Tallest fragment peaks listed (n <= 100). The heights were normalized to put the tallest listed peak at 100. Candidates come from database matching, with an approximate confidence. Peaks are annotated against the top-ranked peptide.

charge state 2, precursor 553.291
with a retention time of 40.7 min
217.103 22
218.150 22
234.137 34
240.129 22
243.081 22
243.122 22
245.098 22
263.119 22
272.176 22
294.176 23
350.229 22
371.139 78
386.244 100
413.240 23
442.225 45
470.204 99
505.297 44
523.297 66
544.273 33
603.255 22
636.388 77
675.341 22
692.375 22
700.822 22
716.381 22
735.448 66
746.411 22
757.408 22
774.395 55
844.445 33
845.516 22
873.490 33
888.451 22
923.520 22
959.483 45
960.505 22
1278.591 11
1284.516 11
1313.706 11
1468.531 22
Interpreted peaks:
m/z 218.15: y2 +AK
m/z 386.24: y4 +PA
m/z 523.30: y5 +H
m/z 636.39: y6 +L
m/z 735.45: y7 +V
m/z 243.08: b2 +[Gln->pyro-Glu]-QM
m/z 371.14: b3 +Q
m/z 470.20: b4 +V
m/z 888.45: b8
m/z 959.48: b9 +A
Best match: [Gln->pyro-Glu]-QMQVLHPAAK (0.99)
Formula: C49H80N14O13S; Theoretical neutral mass: 1104.5750 Da; Bond coverage: 7 of 9; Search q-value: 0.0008; Precursor neutral mass: 1104.567 Da; Order taken from the database: Q1-M2, P7-A8

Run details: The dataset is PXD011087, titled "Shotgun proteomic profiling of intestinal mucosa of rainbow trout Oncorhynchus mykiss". In terms of species, the sample is from Oncorhynchus mykiss. Sample conditions: material: posterior intestinal mucosa; treatment: Yersinia ruckeri biotype 1 (CSF007-82) bath exposure; time: 3 days post exposure; extract: FASP tryptic digest. Enzymatic digestion was performed using trypsin. Acquisition was done on TripleTOF 5600.